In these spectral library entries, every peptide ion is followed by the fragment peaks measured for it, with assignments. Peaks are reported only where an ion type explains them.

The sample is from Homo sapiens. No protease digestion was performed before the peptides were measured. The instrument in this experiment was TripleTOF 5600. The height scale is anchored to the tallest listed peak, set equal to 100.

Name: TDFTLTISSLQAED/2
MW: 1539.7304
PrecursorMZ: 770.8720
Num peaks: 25
101.072 12 imm. Q
120.083 35 imm. F
217.084 34 b2
245.076 75 y2-H2O
298.175 23 internal-TLT-H2O
316.186 14 internal-TLT
346.136 19 b3-H2O
364.151 38 b3
442.231 12 internal-LQAE
447.183 40 b4-H2O
462.190 20 y4
465.196 50 b4
560.268 48 b5-H2O
575.272 11 y5
578.280 37 b5
661.315 67 b6-H2O
679.340 17 b6
749.337 70 y7
774.407 100 b7-H2O
792.407 12 b7
861.444 43 b8-H2O
879.457 18 b8
963.456 13 y9
1061.537 20 b10-H2O
1278.655 15 b12
Confidence: almost certain